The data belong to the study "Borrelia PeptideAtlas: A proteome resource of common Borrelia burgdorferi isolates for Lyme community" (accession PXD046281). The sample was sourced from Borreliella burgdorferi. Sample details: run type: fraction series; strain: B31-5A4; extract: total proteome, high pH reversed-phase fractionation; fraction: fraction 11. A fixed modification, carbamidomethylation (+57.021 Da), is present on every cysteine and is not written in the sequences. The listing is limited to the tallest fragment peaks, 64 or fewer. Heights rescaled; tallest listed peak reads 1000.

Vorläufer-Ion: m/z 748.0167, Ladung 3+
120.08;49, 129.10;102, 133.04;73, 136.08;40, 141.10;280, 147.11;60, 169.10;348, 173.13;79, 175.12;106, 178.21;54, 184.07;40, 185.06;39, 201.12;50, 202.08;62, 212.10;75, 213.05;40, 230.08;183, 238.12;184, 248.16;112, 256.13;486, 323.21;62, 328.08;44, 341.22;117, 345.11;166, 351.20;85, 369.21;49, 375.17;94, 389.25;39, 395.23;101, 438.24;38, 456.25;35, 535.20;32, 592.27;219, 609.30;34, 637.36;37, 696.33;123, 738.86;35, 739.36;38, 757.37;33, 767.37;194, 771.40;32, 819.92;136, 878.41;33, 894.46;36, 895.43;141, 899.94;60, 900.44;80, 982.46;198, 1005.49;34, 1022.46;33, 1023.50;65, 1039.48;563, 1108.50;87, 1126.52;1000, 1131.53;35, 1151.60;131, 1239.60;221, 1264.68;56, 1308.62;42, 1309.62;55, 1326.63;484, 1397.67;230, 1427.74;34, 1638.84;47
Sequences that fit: {"NDDVCPNYIKEQEEIFTK": 0.99}
Chemical formula: C97H148N24O35S
Precursor mass error: +1.0 ppm
Stretches of unproven order: N1-D2, Q12-E13, E14-I15
Peak identities: y1 +K at 147.11 | y2 +T at 248.16 | y3 +F at 395.23 | y5 +EI at 637.36 | y7 +QE at 894.46 | y8 +E at 1023.50 | y9 +K at 1151.60 | y10 +I at 1264.68 | y11 +Y at 1427.74 | y12++ +N at 771.40 | y13 +P at 1638.84 | y13++ at 819.92 | y14++ +C at 899.94 | b2 +ND at 230.08 | b3 +D at 345.11 | y1-H2O at 129.10 | y8-H2O at 1005.49 | b2-NH3 at 213.05 | b3-NH3 at 328.08 | a2 at 202.08 | int PNY at 375.17 | int CPNY at 535.20 | immonium F at 120.08 | immonium C(cam) at 133.04 | immonium Y at 136.08 | y14++ isotope at 900.44